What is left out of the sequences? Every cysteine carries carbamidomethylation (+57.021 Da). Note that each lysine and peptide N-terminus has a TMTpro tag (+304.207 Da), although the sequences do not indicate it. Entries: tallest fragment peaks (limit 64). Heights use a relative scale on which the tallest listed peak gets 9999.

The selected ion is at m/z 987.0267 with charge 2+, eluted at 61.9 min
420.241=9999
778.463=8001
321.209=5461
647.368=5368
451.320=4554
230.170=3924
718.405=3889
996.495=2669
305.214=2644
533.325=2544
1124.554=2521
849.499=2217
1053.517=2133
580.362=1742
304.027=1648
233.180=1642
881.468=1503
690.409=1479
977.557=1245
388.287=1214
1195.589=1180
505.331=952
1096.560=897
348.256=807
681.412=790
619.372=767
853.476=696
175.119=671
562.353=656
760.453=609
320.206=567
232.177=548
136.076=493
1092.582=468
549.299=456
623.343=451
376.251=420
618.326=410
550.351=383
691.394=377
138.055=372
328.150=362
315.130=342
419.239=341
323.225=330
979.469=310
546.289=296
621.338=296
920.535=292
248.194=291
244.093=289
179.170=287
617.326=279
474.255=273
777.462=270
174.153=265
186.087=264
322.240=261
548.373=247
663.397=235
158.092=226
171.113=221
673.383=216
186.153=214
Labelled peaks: y1 +K = 451.320, y2 +E = 580.362, y3 +T = 681.412, y4 +P = 778.463, y5 +A = 849.499, y6 +A = 920.535, y7 +G = 977.557, y8 +N(+0.98) = 1092.582, b1 +D = 420.241, b2 +I = 533.325, b3 +N = 647.368, b4 +A = 718.405, b5 +Y = 881.468, b6 +N(+0.98) = 996.495, b7 +G = 1053.517, b8 +A = 1124.554, b9 +A = 1195.589, y2-18 = 562.353, y3-18 = 663.397, y4-18 = 760.453, b6-17 = 979.469, a2 = 505.331, a3 = 619.372, a4 = 690.409, a5 = 853.476, a8 = 1096.560, internal NA-28 = 158.092, internal NA = 186.087, internal N(+0.98)GA = 244.093, internal N(+0.98)GAA = 315.130, internal PTE = 328.150, imm Y = 136.076, whole tag = 305.214
Sequences that fit: {"DINAYN(+0.98)GAAPTEK": "99%"}
PTMs: deamidation on N6; Formula: C74[13C]14H139N17[15N]4O29; Mass error: -0.5 ppm; Matched intensity: 73%; Bond coverage: 12 of 12; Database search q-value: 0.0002; Taxon: Rattus norvegicus

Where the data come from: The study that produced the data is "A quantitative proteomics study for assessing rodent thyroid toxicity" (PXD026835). The sample comes from Rattus norvegicus. Experimental condition: strain: Wistar (RjHan:WI), male; material: liver; fraction: 2. Digested with trypsin. Measured on Q Exactive HF (HCD).